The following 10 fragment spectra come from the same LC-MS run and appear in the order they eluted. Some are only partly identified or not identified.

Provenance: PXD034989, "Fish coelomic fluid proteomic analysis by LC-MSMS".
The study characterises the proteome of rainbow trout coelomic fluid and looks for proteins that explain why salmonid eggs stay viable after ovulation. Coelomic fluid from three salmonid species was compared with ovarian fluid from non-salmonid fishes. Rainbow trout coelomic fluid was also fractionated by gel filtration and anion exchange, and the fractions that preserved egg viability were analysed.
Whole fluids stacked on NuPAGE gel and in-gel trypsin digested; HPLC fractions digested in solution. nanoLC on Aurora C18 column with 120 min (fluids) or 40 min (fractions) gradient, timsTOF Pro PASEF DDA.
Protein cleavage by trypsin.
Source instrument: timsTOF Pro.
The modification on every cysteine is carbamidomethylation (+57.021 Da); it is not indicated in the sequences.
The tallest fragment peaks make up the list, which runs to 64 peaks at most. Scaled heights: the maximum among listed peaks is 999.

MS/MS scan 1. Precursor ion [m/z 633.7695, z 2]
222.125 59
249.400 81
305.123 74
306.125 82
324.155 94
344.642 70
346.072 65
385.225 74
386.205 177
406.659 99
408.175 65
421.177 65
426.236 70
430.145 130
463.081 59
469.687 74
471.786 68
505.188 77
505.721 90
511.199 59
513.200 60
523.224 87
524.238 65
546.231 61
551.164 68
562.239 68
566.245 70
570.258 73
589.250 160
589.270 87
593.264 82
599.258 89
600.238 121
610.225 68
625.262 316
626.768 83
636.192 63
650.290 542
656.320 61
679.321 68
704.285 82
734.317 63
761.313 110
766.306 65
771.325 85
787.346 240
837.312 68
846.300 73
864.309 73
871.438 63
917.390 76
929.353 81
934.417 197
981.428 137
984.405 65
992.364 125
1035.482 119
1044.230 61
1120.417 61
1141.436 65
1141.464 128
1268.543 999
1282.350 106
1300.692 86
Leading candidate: ACTFHSCQQK
ID confidence: confident, 99%
Not ruled out: none
Matched intensity: 32%; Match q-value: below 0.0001
Ions assigned: 305.123: a3, 386.205: y3-NH3, 546.231: y4-NH3, 589.250: y9-H2O 2+, 625.262: precursor-NH3 2+, 650.290: y5, 704.285: b6, 787.346: y6, 846.300: b7-H2O, 864.309: b7, 917.390: y7-NH3, 934.417: y7, 992.364: b8, 1120.417: b9

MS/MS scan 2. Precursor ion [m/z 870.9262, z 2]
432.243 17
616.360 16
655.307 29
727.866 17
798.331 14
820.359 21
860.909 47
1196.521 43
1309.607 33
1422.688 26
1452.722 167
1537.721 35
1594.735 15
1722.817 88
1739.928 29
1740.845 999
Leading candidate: CKPCHNGGTLALLDGK
ID confidence: fairly confident, 90%
Not ruled out: none
Matched intensity: 86%; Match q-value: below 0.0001
Ions assigned: 432.243: y4, 616.360: y6, 655.307: b12 2+, 1196.521: b11, 1309.607: b12, 1422.688: b13, 1452.722: y14, 1537.721: b14, 1594.735: b15, 1740.845: precursor

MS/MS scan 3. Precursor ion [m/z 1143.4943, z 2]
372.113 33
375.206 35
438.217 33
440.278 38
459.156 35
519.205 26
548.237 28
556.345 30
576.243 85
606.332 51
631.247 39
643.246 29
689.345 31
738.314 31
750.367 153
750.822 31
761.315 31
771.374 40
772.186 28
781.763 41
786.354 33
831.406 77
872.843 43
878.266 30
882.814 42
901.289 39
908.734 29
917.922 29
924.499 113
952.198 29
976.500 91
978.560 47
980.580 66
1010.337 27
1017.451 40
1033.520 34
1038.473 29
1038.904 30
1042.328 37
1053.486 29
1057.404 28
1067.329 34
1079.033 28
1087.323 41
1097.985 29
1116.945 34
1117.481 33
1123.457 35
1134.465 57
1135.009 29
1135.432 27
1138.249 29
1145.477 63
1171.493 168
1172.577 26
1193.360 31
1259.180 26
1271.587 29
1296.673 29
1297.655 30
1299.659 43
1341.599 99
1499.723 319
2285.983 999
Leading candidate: NQECVQSVAVSTGTSEGDFDR
ID confidence: tentative, 60%
Not ruled out: none
Ions assigned: 631.247: b5, 738.314: y6, 1135.009: precursor-NH3 2+, 1171.493: y11, 1341.599: y13, 2285.983: precursor

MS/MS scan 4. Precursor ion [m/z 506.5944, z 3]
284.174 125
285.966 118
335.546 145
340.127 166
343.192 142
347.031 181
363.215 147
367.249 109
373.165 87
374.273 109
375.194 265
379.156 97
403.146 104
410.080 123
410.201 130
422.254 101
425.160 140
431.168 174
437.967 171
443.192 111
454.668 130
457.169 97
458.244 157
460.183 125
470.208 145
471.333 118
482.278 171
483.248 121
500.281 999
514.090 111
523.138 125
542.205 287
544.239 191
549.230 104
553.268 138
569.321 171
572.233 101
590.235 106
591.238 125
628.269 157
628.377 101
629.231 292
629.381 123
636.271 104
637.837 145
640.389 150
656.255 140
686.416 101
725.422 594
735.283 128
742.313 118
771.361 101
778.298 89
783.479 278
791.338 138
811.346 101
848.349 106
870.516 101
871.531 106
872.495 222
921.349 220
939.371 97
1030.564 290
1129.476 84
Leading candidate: FPDQTGFPKPIDR
ID confidence: fairly confident, 90%
Not ruled out: none
Matched intensity: 29%; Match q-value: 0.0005
Ions assigned: 363.215: y6 2+, 470.208: b4-H2O, 482.278: y4-H2O, 483.248: y4-NH3, 500.281: y4, 572.233: b5-NH3, 628.269: b6-H2O, 628.377: y5, 725.422: y6, 872.495: y7, 1030.564: y9

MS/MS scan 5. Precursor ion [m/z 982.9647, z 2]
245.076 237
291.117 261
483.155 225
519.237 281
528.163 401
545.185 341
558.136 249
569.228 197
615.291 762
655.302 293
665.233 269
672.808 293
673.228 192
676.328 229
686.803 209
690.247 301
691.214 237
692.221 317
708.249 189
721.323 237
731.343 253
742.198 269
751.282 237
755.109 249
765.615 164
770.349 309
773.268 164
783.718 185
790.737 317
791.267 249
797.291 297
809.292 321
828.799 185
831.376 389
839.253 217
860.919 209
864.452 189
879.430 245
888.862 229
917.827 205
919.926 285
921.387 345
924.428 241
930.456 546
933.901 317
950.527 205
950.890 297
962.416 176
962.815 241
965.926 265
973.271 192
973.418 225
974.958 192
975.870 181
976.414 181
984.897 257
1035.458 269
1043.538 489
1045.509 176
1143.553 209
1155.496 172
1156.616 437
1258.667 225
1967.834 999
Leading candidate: EDEGNYTIIVTNPAGEDK
ID confidence: fairly confident, 90%
Not ruled out: none
Matched intensity: 26%; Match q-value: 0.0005
Ions assigned: 245.076: b2, 519.237: y5, 528.163: b5-NH3, 545.185: b5, 690.247: b6-H2O, 691.214: b6-NH3, 708.249: b6, 809.292: b7, 831.376: y8, 860.919: y16 2+, 930.456: y9, 1035.458: b9, 1043.538: y10, 1156.616: y11

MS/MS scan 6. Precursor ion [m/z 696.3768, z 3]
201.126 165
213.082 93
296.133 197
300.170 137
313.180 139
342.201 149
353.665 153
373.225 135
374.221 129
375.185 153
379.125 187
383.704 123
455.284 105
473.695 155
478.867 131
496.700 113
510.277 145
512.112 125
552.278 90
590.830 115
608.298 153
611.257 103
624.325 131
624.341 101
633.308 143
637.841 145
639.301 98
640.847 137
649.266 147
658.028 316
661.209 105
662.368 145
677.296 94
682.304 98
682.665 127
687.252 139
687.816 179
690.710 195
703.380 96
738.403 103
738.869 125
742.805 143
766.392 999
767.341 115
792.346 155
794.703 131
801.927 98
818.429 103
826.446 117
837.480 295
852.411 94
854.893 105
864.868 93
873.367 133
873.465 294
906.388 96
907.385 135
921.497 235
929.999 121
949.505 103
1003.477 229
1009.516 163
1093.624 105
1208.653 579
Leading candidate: DILLRPELEEIAANHPTR
ID confidence: confident, 99%
Not ruled out: none
Matched intensity: 39%; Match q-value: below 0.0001
Ions assigned: 201.126: a2, 342.201: b3, 373.225: y3, 375.185: y7-NH3 2+, 383.704: y7 2+, 455.284: b4, 510.277: y4, 624.325: y5, 690.710: precursor-NH3 3+, 738.869: y13 2+, 766.392: y7, 837.480: b7, 873.465: y15 2+, 921.497: y16-NH3 2+, 929.999: y16 2+, 1208.653: b10

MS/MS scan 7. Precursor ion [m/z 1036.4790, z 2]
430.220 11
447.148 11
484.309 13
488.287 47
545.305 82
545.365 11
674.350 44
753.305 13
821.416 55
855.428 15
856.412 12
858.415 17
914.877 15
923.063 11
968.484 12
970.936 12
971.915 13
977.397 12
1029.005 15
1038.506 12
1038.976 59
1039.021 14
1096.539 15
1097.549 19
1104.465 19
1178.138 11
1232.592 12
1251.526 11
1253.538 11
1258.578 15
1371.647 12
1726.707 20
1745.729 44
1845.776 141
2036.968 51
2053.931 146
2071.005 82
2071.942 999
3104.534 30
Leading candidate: LITGSDDNCGAFFEGPPFK
ID confidence: fairly confident, 90%
Not ruled out: none
Matched intensity: 69%; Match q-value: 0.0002
Ions assigned: 488.287: y4, 545.305: y5, 674.350: y6, 821.416: y7, 914.877: y17-NH3 2+, 968.484: y8, 970.936: y18-H2O 2+, 1096.539: y10, 1097.549: y10 isotope, 1104.465: b11, 1251.526: b12, 1726.707: y16-H2O, 1845.776: y17, 2071.942: precursor

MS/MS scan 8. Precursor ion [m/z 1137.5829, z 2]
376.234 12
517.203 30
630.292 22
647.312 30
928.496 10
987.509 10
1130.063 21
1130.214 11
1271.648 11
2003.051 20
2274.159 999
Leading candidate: SGQFNLPEIVSFGTWHVVTR
ID confidence: tentative, 60%
Not ruled out: none
Ions assigned: 517.203: b5-NH3, 630.292: b6-NH3, 647.312: b6, 1271.648: y11-NH3, 2274.159: precursor

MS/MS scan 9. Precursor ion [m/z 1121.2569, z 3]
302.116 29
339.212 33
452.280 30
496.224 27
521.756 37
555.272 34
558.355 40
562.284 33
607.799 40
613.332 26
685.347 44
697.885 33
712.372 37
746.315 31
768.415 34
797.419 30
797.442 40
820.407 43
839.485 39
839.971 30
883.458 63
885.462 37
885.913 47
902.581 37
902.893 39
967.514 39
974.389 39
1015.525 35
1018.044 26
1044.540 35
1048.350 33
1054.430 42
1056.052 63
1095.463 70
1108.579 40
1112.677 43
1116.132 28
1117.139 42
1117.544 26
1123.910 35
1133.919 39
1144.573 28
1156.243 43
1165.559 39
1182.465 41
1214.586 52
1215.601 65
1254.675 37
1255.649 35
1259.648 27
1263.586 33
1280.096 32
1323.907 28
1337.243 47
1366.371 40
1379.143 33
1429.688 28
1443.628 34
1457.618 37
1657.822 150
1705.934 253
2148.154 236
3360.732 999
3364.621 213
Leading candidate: SHHPPQGTVTVLPALGLPMTLPSFPEQPVGEK
ID confidence: fairly confident, 90%
Not ruled out: none
Matched intensity: 23%; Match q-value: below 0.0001
Ions assigned: 521.756: b10 2+, 562.284: b11-H2O 2+, 607.799: y11 2+, 768.415: b15 2+, 820.407: y15-NH3 2+, 883.458: y8, 885.462: y16 2+, 967.514: b19 2+, 1018.044: b20 2+, 1117.544: y10, 1214.586: y11, 1254.675: b12, 1705.934: b17, 2148.154: b21

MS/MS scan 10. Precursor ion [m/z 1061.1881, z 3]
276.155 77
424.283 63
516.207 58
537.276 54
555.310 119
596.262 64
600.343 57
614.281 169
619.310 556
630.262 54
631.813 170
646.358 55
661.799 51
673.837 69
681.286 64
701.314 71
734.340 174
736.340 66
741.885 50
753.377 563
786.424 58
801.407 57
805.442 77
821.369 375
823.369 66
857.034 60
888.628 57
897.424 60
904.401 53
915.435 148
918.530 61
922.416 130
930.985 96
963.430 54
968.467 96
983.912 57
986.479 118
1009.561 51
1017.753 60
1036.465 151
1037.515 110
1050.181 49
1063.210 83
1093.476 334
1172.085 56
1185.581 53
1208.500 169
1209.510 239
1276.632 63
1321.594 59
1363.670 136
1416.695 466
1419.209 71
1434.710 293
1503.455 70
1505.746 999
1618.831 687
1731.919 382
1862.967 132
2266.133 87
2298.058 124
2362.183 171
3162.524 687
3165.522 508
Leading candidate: GGVGDEVSLTAYITAALLELDGNTSDPM(ox)VEK
ID confidence: confident, 99%
Not ruled out: none
Matched intensity: 58%; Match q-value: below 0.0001
Ions assigned: 276.155: y2, 555.310: y5-CH4SO, 596.262: b7-H2O, 614.281: b7, 619.310: y5, 701.314: b8, 734.340: y6, 821.369: y7, 897.424: b10-H2O, 904.401: y8-H2O, 915.435: b10, 922.416: y8, 968.467: b11-H2O, 986.479: b11, 1036.465: y9, 1093.476: y10, 1208.500: y11, 1209.510: y11 isotope, 1321.594: y12, 1363.670: b14, 1416.695: b15-H2O, 1434.710: b15, 1505.746: b16, 1618.831: b17, 1731.919: b18